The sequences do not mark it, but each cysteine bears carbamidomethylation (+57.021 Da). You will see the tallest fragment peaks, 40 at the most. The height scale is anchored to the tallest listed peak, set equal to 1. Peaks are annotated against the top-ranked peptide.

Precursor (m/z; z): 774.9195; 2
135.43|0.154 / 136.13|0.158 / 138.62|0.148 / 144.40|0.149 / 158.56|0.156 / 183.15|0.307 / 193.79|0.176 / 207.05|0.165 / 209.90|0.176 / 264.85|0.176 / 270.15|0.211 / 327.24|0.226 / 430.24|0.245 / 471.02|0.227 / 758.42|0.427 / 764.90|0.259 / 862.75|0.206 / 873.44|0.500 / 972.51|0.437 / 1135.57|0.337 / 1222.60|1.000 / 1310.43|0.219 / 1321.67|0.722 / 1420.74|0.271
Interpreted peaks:
- y4, 430.24
- y7, 758.42
- y8, 873.44
- y9, 972.51
- y10, 1135.57
- y11, 1222.60
- y12, 1321.67
- y13, 1420.74
- b3, 327.24
Ranked matches:
* KVVSYVDQTVGPTR, secure, 99%
Chemical formula: C68H113N19O22; Monoisotopic mass: 1547.8308 Da; Share of listed intensity explained: 59%; Bonds covered: 8 of 13; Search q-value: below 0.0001; Protein: GldO (gldO, A5FIT2); Residues: 168-181; Stretches of unproven order: Q8-V10, G11-R14

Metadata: The material is from Flavobacterium johnsoniae UW101. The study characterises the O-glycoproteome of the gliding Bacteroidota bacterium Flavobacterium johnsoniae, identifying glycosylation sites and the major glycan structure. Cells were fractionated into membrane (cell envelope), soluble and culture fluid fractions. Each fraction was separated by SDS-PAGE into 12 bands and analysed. Sample conditions: strain: UW101; extract: SDS-PAGE gel bands, trypsin digest. Cleavage enzyme: trypsin. For these measurements the instrument was Orbitrap Fusion Lumos.